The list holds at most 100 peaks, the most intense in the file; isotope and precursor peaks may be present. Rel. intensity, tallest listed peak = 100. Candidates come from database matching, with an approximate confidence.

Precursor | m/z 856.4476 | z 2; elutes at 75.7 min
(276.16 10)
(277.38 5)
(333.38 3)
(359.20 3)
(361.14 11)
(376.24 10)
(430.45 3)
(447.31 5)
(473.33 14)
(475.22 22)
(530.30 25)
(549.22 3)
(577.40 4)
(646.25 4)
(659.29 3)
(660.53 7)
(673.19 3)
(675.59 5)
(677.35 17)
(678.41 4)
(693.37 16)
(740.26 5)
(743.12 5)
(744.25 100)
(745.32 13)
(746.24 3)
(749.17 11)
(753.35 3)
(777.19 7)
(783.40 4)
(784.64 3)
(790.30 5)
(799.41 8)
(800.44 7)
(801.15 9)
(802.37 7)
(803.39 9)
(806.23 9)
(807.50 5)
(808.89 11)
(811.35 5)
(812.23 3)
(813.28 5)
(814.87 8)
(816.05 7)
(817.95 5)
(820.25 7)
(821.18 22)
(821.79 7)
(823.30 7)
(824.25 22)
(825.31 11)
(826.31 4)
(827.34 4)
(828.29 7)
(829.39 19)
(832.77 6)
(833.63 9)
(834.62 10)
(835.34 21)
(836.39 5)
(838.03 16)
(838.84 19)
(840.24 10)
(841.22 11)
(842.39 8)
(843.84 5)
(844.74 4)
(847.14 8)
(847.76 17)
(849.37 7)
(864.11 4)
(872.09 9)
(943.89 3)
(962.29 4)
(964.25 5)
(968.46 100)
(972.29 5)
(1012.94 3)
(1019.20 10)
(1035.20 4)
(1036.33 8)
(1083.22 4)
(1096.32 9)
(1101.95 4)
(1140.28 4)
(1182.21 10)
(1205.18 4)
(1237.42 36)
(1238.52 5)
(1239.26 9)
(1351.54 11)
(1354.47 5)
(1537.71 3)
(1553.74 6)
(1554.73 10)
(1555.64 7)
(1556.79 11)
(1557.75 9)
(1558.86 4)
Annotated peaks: 376.24 -> y1, 473.33 -> y2, 530.30 -> y3, 693.37 -> y4, 968.46 -> y7, 1237.42 -> y10, 1351.54 -> y11, 361.14 -> b1, 475.22 -> b2, 744.25 -> b5, 359.20 -> y1-NH3, 823.30 -> y5-NH3, 783.40 -> b6-H2O, 745.32 -> b5 13C, 1238.52 -> y10 13C
Proposed peptides:
1. (+229.16)-MNPGDGAFYGPK(+229.16) (0.99)
Mods: a TMT 6/10/11-plex tag on the N-terminus and a TMT 6/10/11-plex tag on K12
Chemical formula: C72[13C]8H120N16[15N]2O21S
Theoretical neutral mass: 1710.8805 Da
Error: +0.1 ppm
Explained intensity: 37%
Backbone bonds with an ion: 7 of 11
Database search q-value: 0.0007
Source protein: Threonine--tRNA ligase 2, cytoplasmic (TARS3, A2RTX5)
Taxon: Homo sapiens
Measured neutral mass: 1710.881 Da

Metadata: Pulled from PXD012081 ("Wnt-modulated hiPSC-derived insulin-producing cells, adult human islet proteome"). This sample is of Homo sapiens origin. The sample: run type: fraction series; material: hiPSC-derived pancreatic endocrine cells and adult pancreatic islets (mixed in TMT pool); extract: basic pH reversed-phase peptide fraction. Digestion protease: trypsin. Which instrument and fragmentation? Orbitrap Fusion and CID. Fragment masses are of low resolution, good to about 0.5 m/z.